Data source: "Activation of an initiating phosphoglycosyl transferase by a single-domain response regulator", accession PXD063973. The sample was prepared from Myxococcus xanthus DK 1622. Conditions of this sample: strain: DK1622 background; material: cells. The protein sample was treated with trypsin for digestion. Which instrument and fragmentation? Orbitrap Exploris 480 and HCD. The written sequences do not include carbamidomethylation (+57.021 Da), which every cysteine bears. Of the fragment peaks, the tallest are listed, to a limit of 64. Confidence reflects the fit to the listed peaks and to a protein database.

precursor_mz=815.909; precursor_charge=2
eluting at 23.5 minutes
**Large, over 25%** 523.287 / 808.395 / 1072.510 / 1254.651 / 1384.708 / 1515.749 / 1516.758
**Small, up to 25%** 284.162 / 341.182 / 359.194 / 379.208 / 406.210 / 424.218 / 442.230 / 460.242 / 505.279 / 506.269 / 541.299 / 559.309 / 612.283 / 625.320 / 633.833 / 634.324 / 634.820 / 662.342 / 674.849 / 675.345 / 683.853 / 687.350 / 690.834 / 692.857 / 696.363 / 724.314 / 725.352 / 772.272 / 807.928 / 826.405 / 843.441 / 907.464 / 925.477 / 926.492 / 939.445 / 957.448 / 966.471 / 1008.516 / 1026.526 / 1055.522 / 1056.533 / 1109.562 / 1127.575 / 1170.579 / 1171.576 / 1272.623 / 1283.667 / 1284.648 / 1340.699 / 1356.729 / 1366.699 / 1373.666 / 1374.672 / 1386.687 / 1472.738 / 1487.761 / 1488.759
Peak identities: 341.18 b4-H2O, 359.19 b4, 442.23 b5-H2O, 460.24 b5, 541.30 b6-H2O, 559.31 b6, 683.85 b13-H2O++, 687.35 y12++, 692.86 b13++, 926.49 b9, 957.45 y8-H2O, 1072.51 y9, 1170.58 b11, 1171.58 y10, 1272.62 y11, 1283.67 b12, 1366.70 b13-H2O, 1373.67 y12, 1374.67 y12 M+1, 1384.71 b13, 1472.74 y13, 1487.76 a14, 1488.76 a14 M+1, 1515.75 b14, 1516.76 b14 M+1
Sequence: GTVTTVPNREDLTMP
Estimated confidence: confident, 99%
Mods: none
Elemental formula: C68H115N19O25S
Theoretical neutral mass: 1629.8032 Da
Backbone bonds with an ion: 10 of 14
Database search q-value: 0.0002
From protein: Small ribosomal subunit protein uS4A (rpsD1, Q1D749)
Location: 182-196
Observed mass: 1629.803 Da
Peptide ends: one end was not made by the enzyme